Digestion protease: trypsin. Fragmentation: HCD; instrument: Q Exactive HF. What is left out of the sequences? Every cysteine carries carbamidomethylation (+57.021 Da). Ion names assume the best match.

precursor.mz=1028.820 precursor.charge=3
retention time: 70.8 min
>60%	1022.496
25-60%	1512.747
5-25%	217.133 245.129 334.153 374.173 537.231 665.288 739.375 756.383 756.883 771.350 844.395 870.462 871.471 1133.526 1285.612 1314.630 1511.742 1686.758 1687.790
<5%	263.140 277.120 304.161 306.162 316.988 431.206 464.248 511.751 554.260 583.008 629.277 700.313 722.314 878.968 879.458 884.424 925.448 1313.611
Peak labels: 464.25 y4 | 306.16 y5(2+) | 739.38 y7 | 925.45 y9 | 1022.50 y10 | 511.75 y10(2+) | 1313.61 y12 | 1686.76 y15 | 629.28 b6 | 700.31 b7 | 771.35 b8 | 884.42 b9 | 1133.53 y11-17 | 217.13 internal-PF-28 | 245.13 internal-PF | 374.17 internal-PFE | 537.23 internal-PFEY | 665.29 internal-PFEYQ
Leading candidate: AEEDLAAALTENGIPFEYQPGEGAFYGPK, 90%
Modifications: none
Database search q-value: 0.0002
Observed mass: 3083.438 Da